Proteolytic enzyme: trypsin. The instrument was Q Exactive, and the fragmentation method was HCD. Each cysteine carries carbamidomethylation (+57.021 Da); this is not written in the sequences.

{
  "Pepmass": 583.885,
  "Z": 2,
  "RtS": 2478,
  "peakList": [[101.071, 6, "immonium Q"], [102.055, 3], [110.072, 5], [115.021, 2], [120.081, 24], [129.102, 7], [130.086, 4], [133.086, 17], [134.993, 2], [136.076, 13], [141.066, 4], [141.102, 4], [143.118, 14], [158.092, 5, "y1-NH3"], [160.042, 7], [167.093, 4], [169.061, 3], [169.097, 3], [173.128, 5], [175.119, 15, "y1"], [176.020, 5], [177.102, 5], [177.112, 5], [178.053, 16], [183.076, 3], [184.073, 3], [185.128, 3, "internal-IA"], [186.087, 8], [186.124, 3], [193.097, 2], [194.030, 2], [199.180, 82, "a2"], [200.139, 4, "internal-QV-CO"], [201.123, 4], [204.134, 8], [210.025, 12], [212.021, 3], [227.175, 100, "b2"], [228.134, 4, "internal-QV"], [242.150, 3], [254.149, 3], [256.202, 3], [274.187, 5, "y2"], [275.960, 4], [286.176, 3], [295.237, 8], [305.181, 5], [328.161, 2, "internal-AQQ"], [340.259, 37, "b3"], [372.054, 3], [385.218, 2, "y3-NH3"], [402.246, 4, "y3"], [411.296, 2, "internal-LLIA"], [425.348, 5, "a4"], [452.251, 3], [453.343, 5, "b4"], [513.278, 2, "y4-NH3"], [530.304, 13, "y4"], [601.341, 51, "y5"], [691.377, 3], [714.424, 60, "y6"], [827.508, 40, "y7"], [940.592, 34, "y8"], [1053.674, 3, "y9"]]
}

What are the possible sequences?
LLLLIAQQVR, confident

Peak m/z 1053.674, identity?
m/z 1053.674 is y9: the last 9 residues (LLLIAQQVR), charge 1+.

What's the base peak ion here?
The ion observed at m/z 227.175 is b2. It represents the first 2 residues (LL), charge 1+.

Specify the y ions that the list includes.
y1, y2, y3, y4, y5, y6, y7, y8 and y9.

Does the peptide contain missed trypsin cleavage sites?
None present.